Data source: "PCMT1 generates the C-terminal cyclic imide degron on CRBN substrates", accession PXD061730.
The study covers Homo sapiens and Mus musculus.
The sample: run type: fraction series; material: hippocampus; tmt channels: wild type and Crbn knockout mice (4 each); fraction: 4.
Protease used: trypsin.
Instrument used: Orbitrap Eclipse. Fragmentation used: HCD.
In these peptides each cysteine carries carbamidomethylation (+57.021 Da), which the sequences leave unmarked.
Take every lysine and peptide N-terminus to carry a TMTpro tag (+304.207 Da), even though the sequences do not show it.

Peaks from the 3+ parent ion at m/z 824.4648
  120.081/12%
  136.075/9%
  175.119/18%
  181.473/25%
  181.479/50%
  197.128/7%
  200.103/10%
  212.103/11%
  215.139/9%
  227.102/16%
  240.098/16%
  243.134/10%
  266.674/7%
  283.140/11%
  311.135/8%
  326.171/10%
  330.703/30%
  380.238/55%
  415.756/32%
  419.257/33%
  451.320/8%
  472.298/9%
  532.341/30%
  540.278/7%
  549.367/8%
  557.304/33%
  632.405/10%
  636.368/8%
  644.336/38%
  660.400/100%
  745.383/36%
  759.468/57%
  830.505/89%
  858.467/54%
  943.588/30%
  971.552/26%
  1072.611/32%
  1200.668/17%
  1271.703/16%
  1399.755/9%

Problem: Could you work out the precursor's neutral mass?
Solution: The expression (m/z − 1.00728) × 3 evaluates to 2470.373 Da.

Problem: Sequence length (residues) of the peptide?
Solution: Peptide length = 20 residues.

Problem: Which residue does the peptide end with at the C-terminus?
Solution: Arginine, R.

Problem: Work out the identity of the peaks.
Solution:
175.119: y1
197.128: internal-TI-18
200.103: internal-QA
215.139: internal-TI
227.102: internal-PE
243.134: internal-LE
326.171: internal-PEV
419.257: b1
532.341: b2
540.278: y5-17
557.304: y5
632.405: a3
644.336: y6
660.400: b3
745.383: y7
759.468: b4
830.505: b5
858.467: y8
943.588: b6
971.552: y9
1399.755: y13

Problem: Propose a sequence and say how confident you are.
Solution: NLQVALEQAQTILTSPEVGR (0.99)

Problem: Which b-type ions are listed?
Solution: b1, b2, b3, b4, b5 and b6.

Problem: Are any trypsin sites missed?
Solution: No, none.

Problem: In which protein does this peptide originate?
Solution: Nesprin-1 (Syne1, Q6ZWR6, Mus musculus), residues 5641 to 5660.

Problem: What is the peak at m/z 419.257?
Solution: The peak at m/z 419.257 is b1: the first residue (N), charge 1+.